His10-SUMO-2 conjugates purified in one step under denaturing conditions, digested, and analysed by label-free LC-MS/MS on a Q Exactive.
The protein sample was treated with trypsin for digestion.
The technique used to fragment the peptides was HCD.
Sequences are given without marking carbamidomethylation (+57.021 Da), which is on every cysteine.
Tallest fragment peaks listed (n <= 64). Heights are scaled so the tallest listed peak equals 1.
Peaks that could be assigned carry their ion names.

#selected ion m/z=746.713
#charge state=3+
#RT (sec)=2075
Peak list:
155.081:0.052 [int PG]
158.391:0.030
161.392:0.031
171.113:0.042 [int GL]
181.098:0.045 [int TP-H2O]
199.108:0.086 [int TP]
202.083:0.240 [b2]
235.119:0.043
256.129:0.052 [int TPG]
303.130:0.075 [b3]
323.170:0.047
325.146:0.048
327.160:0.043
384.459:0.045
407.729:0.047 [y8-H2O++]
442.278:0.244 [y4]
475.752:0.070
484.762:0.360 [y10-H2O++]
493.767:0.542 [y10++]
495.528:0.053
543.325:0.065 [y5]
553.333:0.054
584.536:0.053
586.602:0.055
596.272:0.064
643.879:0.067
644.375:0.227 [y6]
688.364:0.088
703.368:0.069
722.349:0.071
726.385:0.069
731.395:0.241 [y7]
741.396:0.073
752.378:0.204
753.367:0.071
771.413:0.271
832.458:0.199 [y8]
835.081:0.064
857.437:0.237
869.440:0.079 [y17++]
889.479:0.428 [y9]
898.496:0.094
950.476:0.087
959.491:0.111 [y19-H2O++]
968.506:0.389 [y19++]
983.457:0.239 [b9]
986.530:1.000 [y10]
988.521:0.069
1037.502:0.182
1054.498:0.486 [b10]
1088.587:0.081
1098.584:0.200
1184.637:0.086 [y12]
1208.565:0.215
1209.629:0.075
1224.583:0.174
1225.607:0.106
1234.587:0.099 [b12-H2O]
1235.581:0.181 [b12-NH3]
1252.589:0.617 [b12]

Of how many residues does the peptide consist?
The peptide is 22 residues long.

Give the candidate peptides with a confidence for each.
SNTPTPRNDAPTPGTSTTPGLR [confident, 99%]

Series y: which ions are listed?
y4, y5, y6, y7, y8, y9, y10, y12, y17 and y19.

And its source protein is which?
Transducin-like enhancer protein 3 (TLE3, Q04726), residues 317 to 338.

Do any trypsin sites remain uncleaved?
The number of missed sites is 1: after R7.

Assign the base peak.
What appears at m/z 986.530 is y10, namely the last 10 residues (PGTSTTPGLR), charge 1+.